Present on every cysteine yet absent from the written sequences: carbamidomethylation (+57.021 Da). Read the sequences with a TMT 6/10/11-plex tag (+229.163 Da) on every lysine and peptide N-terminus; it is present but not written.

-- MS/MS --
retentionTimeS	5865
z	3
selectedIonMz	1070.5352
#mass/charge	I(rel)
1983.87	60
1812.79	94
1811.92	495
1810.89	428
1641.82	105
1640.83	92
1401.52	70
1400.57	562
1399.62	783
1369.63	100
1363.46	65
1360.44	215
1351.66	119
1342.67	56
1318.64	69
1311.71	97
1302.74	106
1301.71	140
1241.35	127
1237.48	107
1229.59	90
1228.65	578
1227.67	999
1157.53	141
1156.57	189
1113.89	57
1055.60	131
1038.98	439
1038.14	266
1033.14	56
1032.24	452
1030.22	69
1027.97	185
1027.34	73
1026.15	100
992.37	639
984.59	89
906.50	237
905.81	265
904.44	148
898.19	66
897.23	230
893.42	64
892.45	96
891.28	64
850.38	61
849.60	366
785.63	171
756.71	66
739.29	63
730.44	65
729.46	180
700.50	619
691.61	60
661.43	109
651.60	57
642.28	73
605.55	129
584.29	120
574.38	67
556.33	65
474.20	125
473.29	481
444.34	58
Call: TLSPTPASATAPTSQGIPTS(ph)DEESTPK (70%); alternatively TLSPTPASATAPTSQGIPT(ph)SDEESTPK (15%); alternatively TLSPTPASATAPTSQGIPTSDEES(ph)TPK (10%)
Source protein: Inner centromere protein (INCENP, Q9NQS7) | Residues: 195-221 | Neutral mass: 3208.584 Da
Marked peaks, taking the likeliest candidate: 444.34 b2, 473.29 y2, 474.20 y2 isotope, 556.33 y3-H2O, 574.38 y3, 661.43 y4, 700.50 y10++, 729.46 b5, 730.44 b5 isotope, 785.63 y12++, 849.60 b16++ or y13++, 897.23 b17-H2O++, 905.81 b17++, 984.59 b8, 992.37 y16++, 1027.97 y17++, 1038.14 precursor-H3PO4+++, 1055.60 b9, 1156.57 b10, 1157.53 b10 isotope, 1227.67 b11, 1228.65 b11 isotope, 1241.35 y22++, 1301.71 y10-H3PO4, 1302.74 y10-H3PO4 isotope, 1318.64 b24++, 1369.63 b25++, 1399.62 y10, 1400.57 y10 isotope, 1640.83 b15, 1641.82 b15 isotope, 1810.89 b17, 1811.92 b17 isotope

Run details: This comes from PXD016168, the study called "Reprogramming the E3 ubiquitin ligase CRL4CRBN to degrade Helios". Source species: Homo sapiens. Protease used: trypsin. How were the spectra acquired? On Orbitrap Fusion Lumos, using CID. Low-resolution MS/MS; allow 0.5 m/z on fragment masses.